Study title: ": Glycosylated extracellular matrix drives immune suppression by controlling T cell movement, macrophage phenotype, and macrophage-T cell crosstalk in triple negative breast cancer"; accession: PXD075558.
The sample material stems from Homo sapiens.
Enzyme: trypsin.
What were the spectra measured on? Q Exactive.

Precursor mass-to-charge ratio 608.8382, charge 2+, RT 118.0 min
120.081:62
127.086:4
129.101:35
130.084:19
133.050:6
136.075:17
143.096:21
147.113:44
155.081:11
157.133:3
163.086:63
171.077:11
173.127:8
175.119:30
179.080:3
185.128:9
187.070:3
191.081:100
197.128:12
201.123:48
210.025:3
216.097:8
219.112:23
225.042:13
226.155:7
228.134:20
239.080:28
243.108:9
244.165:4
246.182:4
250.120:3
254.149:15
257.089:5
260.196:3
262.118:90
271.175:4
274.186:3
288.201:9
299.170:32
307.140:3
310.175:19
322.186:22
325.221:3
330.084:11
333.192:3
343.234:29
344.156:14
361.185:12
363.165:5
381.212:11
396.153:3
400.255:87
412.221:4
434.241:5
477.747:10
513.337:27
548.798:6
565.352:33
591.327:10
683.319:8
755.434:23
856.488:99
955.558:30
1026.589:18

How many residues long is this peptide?
A total of 11 residues.

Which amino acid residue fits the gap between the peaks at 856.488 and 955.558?
It works out to 99.070, which fits valine (V) (residue mass 99.068).

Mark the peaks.
147.113 → y1+ +K
246.182 → y2+ +V
343.234 → y3+ +P
400.255 → y4+ +G
513.337 → y5+ +I
755.434 → y7+ +NQ
856.488 → y8+ +T
955.558 → y9+ +V
1026.589 → y10+ +A
191.081 → b1+ +(+43.01)-F
262.118 → b2+ +A
361.185 → b3+ +V
129.101 → y1-H2O+
130.084 → y1-NH3+
325.221 → y3-H2O+
163.086 → a1+
333.192 → a3+
127.086 → GP-CO internal
155.081 → GP internal
173.127 → VT-CO internal
197.128 → PV internal
201.123 → VT internal
216.097 → TN internal
243.108 → NQ internal
254.149 → GPV internal
299.170 → QIG internal
344.156 → TNQ internal
120.081 → immonium F

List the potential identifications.
(+43.01)-FAVTNQIGPVK
Conf.: 0.90